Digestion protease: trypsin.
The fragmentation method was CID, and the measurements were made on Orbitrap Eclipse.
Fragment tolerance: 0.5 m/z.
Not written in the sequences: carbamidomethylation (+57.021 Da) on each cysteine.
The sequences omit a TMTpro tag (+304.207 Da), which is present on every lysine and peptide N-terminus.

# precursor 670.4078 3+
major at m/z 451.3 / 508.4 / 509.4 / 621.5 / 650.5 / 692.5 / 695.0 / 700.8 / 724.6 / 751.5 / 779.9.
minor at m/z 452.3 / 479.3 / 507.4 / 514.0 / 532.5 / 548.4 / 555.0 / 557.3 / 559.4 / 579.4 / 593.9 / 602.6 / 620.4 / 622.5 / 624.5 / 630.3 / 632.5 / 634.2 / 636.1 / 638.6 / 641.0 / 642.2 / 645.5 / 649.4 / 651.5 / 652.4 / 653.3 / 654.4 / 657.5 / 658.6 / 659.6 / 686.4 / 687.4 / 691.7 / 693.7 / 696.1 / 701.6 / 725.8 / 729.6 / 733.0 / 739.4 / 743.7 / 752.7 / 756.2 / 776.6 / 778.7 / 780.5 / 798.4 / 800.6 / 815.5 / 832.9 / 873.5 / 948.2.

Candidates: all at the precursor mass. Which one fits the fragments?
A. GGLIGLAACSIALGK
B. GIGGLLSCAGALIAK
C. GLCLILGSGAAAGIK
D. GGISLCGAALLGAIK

A, i.e. GGLIGLAACSIALGK. Matched b and y ions stand at 9 for A, 5 for B, 3 for C and 6 for D.

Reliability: confident
Marked peaks: [(451.3, "y1"), (508.4, "y2"), (621.5, "y3"), (692.5, "y4"), (739.4, "y12^2"), (532.5, "b3"), (695.0, "b12^2"), (751.5, "b13^2"), (779.9, "b14^2"), (650.5, "b11-H2O^2"), (452.3, "y1 isotope"), (509.4, "y2 isotope"), (622.5, "y3 isotope"), (693.7, "y4 isotope")]